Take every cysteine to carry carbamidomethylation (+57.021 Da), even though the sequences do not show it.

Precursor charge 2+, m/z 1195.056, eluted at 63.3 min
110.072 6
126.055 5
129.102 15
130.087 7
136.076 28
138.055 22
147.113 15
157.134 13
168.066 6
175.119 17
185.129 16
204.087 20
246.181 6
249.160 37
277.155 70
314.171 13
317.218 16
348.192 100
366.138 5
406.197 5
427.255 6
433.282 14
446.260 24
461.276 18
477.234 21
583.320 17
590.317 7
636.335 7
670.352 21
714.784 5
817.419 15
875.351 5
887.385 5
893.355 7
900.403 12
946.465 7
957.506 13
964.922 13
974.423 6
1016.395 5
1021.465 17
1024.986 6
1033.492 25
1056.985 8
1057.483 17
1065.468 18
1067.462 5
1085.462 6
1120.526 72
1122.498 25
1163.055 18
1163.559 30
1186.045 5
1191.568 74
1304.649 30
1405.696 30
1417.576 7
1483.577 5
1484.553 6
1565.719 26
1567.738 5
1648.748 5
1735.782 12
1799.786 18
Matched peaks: {"147.113": "y1", "246.181": "y2", "317.218": "y3", "446.260": "y4", "583.320": "y5", "670.352": "y6", "817.419": "y7", "946.465": "y8", "1033.492": "y9", "1120.526": "y10", "1191.568": "y11", "1304.649": "y12", "1405.696": "y13", "1565.719": "y14", "1799.786": "y16", "900.403": "y16²⁺", "964.922": "y17²⁺", "1021.465": "y18²⁺", "1056.985": "y19²⁺", "277.155": "b2", "348.192": "b3", "461.276": "b4", "590.317": "b5", "1085.462": "b9", "129.102": "y1-H2O", "130.087": "y1-NH3", "1024.986": "y19-CH4SO²⁺", "1067.462": "b9-H2O", "249.160": "a2", "433.282": "a4", "1163.055": "p-CH4SO²⁺", "1186.045": "p-H2O²⁺", "157.134": "internal LA-CO", "185.129": "internal LA", "314.171": "internal ALE", "427.255": "internal LALE", "110.072": "H immonium", "136.076": "Y immonium", "1057.483": "y19²⁺ 13C", "1163.559": "p-CH4SO²⁺ 13C"}
Sequence: YLALESM(+15.99)CTLASSEFSHEAVK
Confidence: near certain
Competing matches: none close
Matched intensity: 79%
Backbone bonds with an ion: 18 of 20
Measured neutral mass: 2388.097 Da

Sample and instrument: The sample originates from Homo sapiens. The sample: material: kidney tissue; method: LC-MS/MS, Q Exactive HF. Digestion of the proteins employed trypsin. Fragmented using HCD.